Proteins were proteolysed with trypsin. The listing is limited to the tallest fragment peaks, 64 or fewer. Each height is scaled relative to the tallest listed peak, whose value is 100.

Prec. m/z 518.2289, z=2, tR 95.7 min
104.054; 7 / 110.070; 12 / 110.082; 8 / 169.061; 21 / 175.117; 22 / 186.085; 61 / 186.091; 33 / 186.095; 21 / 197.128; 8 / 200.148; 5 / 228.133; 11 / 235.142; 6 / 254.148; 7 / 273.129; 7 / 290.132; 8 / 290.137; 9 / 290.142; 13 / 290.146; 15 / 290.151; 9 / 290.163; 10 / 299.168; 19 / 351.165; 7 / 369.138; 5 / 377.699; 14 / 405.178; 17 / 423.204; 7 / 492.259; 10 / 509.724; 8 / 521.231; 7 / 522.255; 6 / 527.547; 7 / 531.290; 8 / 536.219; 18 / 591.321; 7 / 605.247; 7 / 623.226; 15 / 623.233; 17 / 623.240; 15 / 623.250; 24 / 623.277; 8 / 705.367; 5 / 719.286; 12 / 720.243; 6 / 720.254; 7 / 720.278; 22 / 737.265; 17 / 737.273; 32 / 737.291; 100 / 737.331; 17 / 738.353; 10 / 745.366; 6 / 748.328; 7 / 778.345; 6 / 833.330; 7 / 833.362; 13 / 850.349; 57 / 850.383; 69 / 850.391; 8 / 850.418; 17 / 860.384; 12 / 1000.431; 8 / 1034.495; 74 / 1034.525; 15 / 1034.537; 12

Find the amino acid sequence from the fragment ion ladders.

Since the precursor at m/z 518.2289 has charge 2+, its neutral mass is 1034.443 Da.

y ladder as read from the C-terminus, with water plus a proton (19.018) as the base:
y1 175.117: +156.099 = R
y2 290.146: +115.029 = D
y3 405.178: +115.032 = D
y4 536.219: +131.041 = M
y5 623.250: +87.031 = S
y6 737.291: +114.041 = N
y7 850.383: +113.092 = L/I
Step from the last y ion to MH+: 185.07 = a gap that could be A + N, or G + Q

Starting from a proton (1.007), the b series reads from the N-terminus:
b2 186.085: +185.078 = a gap that could be A + N, or G + Q
b3 299.168: +113.083 = L/I

The steps fix <gap 185.078>LNSMDDR, where a mass stands for residues that they leave open. Mass does not tell L from I, so L stands for either.

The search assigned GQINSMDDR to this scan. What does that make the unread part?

The gap of 185.078 is GQ, calculated 185.080.
Its calculated mass is 1034.445 Da, and the precursor gives 1034.443.

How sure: 99%
Fragment assignments: 104.054 M immonium; 169.061 b2-NH3; 175.117 y1; 186.085 b2; 228.133 IN internal; 273.129 y2-NH3; 290.146 y2; 299.168 b3; 369.138 y6²⁺; 405.178 y3; 509.724 prec-NH3²⁺; 536.219 y4; 605.247 y5-H2O; 623.250 y5; 719.286 y6-H2O; 720.254 y6-NH3; 737.291 y6; 833.362 y7-NH3; 850.383 y7